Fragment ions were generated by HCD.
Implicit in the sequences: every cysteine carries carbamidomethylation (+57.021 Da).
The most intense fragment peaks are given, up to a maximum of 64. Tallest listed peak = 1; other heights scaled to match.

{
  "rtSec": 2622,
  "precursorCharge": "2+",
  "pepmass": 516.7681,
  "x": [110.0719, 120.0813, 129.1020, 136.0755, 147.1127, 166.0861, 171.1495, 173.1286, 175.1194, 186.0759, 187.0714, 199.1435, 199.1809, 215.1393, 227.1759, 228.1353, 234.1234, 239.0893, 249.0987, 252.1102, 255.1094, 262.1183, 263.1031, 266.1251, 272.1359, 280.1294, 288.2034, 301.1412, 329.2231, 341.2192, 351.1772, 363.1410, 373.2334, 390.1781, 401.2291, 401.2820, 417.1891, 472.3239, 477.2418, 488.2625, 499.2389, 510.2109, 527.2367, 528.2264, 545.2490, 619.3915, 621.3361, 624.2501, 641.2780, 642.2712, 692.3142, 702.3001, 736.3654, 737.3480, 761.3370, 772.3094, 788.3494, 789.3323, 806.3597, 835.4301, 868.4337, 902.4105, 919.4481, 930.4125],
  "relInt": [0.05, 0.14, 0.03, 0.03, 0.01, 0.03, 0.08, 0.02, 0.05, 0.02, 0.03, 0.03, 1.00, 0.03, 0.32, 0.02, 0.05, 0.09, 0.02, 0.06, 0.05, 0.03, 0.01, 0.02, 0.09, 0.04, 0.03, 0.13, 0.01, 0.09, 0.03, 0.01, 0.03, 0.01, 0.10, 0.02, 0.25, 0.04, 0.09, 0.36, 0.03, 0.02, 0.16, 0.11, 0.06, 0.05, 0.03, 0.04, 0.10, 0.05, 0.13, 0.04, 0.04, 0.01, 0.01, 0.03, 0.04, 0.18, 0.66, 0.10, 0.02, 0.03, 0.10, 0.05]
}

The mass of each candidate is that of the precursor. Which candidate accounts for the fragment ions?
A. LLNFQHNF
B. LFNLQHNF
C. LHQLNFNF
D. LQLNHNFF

Pick A, LLNFQHNF.

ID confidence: very strong
Labelled peaks: 166.09: y1; 280.13: y2; 417.19: y3; 545.25: y4; 692.31: y5; 806.36: y6; 919.45: y7; 227.18: b2; 341.22: b3; 262.12: y2-H2O; 263.10: y2-NH3; 527.24: y4-H2O; 528.23: y4-NH3; 789.33: y6-NH3; 902.41: y7-NH3; 199.18: a2; 228.14: internal LN; 252.11: internal HN; 266.13: internal QH; 390.18: internal NFQ; 110.07: imm(H); 120.08: imm(F)